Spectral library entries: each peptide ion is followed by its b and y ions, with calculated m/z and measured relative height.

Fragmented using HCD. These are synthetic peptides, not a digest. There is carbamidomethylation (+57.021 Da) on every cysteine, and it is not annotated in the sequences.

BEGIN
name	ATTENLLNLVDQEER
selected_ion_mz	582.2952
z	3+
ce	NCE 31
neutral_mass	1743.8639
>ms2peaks
- 173.09	0.327 b2
- 175.12	0.808 y1
- 281.14	0.020 y4^2+
- 304.16	0.194 y2
- 338.65	0.016 y5^2+
- 403.18	0.034 b4
- 433.20	0.117 y3
- 501.75	0.020 y8^2+
- 517.23	0.065 b5
- 558.29	0.007 y9^2+
- 561.26	0.645 y4
- 630.31	0.153 b6
- 676.29	1.000 y5
- 743.39	0.063 b7
- 775.36	0.549 y6
- 857.44	0.120 b8
- 888.44	0.129 y7
- 970.52	0.091 b9
- 1002.49	0.121 y8
- 1115.57	0.023 y9
END

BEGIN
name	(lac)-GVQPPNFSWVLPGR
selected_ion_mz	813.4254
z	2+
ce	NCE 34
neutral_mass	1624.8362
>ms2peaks
- 175.12	0.131 y1
- 229.12	0.325 b2
- 232.14	0.021 y2
- 329.19	0.581 y3
- 357.18	0.077 b3
- 442.28	0.251 y4
- 454.23	0.025 b4
- 541.35	0.119 y5
- 586.81	0.109 y10^2+
- 635.34	0.936 y11^2+
- 727.42	0.122 y6
- 812.39	0.027 b7
- 814.46	0.233 y7
- 961.53	0.109 y8
- 1075.57	0.105 y9
- 1172.62	0.403 y10
- 1269.67	1.000 y11
END

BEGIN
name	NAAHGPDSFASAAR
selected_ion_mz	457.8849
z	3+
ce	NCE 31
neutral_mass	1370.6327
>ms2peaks
- 175.12	0.504 y1
- 186.09	0.108 b2
- 202.62	0.016 y4^2+
- 238.13	0.050 y5^2+
- 246.16	0.107 y2
- 257.12	0.020 b3
- 311.67	0.021 y6^2+
- 317.19	0.123 y3
- 332.15	0.042 b7^2+
- 375.66	0.072 b8^2+
- 394.18	0.167 b4
- 404.23	1.000 y4
- 451.20	0.004 b5
- 475.26	0.485 y5
- 528.23	0.009 b11^2+
- 558.27	0.013 y11^2+
- 593.78	0.006 y12^2+
- 599.27	0.013 b13^2+
- 622.33	0.083 y6
- 663.28	0.056 b7
- 750.32	0.029 b8
- 897.38	0.019 b9
- 921.44	0.018 y9
- 978.46	0.049 y10
END

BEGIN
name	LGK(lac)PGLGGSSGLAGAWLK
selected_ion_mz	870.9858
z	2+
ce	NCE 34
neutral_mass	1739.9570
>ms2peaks
- 147.11	0.120 y1
- 171.11	0.056 b2
- 260.20	0.103 y2
- 371.23	0.717 b3
- 446.28	0.130 y3
- 468.28	0.024 b4
- 517.31	0.041 y4
- 525.30	0.070 b5
- 574.33	0.142 y5
- 608.84	0.015 y13^2+
- 638.39	0.050 b6
- 645.37	0.123 y6
- 685.88	0.619 y15^2+
- 695.41	0.010 b7
- 758.46	0.057 y7
- 785.93	0.077 y16^2+
- 815.48	0.090 y8
- 902.51	0.114 y9
- 926.49	0.036 b10
- 989.54	0.088 y10
- 1046.56	0.153 y11
- 1103.58	0.537 y12
- 1216.67	0.134 y13
- 1224.66	0.086 b14
- 1273.69	0.190 y14
- 1295.70	0.019 b15
- 1370.74	1.000 y15
END

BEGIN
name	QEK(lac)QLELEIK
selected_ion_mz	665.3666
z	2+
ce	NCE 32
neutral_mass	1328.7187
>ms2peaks
- 147.11	1.000 y1
- 258.11	0.142 b2
- 260.20	0.373 y2
- 389.24	0.311 y3
- 414.71	0.050 b6^2+
- 436.76	0.021 y7^2+
- 458.22	0.449 b3
- 502.32	0.158 y4
- 536.82	0.032 y8^2+
- 631.37	0.147 y5
- 699.37	0.049 b5
- 744.45	0.325 y6
- 828.41	0.230 b6
- 872.51	0.187 y7
- 941.49	0.021 b7
- 1070.54	0.043 b8
- 1072.62	0.116 y8
- 1201.67	0.036 y9
END